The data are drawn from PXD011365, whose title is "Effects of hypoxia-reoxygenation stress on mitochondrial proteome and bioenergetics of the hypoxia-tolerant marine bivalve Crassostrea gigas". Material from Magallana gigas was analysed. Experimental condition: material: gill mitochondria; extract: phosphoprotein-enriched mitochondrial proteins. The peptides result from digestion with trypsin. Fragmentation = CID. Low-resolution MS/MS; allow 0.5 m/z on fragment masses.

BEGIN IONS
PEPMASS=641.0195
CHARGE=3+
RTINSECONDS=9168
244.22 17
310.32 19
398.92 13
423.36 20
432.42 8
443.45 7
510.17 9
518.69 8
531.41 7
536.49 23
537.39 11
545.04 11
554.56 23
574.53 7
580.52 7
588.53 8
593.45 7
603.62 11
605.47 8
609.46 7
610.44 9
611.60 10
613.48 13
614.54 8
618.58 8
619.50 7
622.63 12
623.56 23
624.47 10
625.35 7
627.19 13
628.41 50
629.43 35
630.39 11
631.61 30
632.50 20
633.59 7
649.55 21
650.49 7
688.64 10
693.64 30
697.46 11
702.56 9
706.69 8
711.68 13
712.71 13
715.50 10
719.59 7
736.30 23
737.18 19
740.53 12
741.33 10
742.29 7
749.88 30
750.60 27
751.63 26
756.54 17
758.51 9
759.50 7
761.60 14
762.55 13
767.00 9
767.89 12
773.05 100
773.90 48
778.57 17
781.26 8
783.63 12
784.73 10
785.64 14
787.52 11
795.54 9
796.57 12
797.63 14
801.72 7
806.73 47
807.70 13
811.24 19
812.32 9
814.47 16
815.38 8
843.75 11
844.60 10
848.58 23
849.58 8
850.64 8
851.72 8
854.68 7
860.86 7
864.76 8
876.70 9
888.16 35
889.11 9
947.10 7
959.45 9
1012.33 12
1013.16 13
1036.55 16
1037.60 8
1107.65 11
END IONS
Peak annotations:
ion	m/z
y2 +YK	310.32
y3 +L	423.36
y4 +L	536.49
y5 +L	649.55
y7 +NL	876.70
y9 +AC[Carbamidomethyl]	1107.65
y9²⁺	554.56
y13²⁺	761.60
b6	628.41
b7 +S	715.50
b8 +V	814.47
b9²⁺ +A	443.45
b11²⁺ +C[Carbamidomethyl]N	580.52
b13²⁺ +LL	693.64
b14²⁺ +L	749.88
b15²⁺ +L	806.73
b16²⁺ +Y	888.16
y5-H2O	631.61
b6-H2O	610.44
b7-H2O	697.46
y4 13C	537.39
y5 13C	650.49
b8 13C	815.38
Leading candidate: ISQADISVAC[Carbamidomethyl]NLLLLYK
Match probability: 99%
Formula: C86H145N21O26S; Calculated monoisotopic mass: 1920.0390 Da; Precursor mass error: -1.2 ppm; Explained intensity: 31%; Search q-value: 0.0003; Residues the ladder does not order: I1-A4, D5-I6